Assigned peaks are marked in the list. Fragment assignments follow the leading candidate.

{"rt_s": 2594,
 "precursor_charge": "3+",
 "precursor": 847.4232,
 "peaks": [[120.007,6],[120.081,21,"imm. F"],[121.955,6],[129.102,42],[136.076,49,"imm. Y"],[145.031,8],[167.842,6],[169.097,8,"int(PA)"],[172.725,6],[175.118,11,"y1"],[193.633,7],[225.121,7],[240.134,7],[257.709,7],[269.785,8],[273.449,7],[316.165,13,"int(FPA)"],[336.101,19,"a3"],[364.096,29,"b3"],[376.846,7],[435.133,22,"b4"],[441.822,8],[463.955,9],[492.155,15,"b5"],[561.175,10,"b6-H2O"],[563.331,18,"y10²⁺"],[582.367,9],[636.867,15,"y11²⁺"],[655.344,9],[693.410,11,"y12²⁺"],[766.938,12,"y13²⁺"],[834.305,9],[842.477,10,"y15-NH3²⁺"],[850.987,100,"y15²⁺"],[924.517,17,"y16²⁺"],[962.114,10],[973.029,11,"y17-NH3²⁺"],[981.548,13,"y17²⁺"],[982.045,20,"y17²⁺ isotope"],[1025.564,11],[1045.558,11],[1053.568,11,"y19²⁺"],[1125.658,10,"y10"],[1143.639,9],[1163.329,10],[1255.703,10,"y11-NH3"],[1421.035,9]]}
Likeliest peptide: C(+39.99)GYAGSNFPAFIFPSMVGRPIIR
Conf.: 0.70
Also possible: -
Measured neutral mass: 2539.248 Da

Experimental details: Digest: trypsin. The spectra were recorded on Orbitrap Fusion.